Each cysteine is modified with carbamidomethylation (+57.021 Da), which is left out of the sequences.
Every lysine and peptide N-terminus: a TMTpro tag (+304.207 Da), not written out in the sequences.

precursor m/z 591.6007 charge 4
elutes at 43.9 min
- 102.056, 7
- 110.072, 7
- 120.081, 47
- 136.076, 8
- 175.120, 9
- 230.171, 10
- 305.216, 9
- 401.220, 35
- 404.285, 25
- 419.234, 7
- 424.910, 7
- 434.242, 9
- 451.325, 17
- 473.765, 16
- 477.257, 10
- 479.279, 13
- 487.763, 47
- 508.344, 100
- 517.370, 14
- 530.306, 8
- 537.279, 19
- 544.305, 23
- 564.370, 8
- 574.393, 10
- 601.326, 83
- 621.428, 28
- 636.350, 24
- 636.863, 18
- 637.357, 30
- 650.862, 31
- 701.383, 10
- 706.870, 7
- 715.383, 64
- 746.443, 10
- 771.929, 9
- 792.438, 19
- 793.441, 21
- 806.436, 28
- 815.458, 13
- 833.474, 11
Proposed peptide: RDFNHINVELSLLGK (almost certain, 99%)
Theoretical neutral mass: 2362.3618 Da
Error: +5.0 ppm
Share of listed intensity explained: 65%
Bond coverage: 10 of 14
Order not fixed by the main ion series: R1-N4, S11-L12
Peaks accounted for: y1+ at 451.325 | y2+ at 508.344 | y3+ at 621.428 | b4++ at 419.234 | b5++ at 487.763 | b6++ at 544.305 | b7++ at 601.326 | b7+++ at 401.220 | b8++ at 650.862 | b8+++ at 434.242 | b9++ at 715.383 | b9+++ at 477.257 | b10++ at 771.929 | b9-NH3++ at 706.870 | b11-H2O++ at 806.436 | E immonium at 102.056 | H immonium at 110.072 | F immonium at 120.081 | cleaved tag at 305.216

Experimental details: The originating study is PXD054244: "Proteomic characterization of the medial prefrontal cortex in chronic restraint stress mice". Organism of origin: Mus musculus. Sample details: material: medial prefrontal cortex. The digest was prepared with trypsin. Analysis was carried out on Orbitrap Fusion Lumos.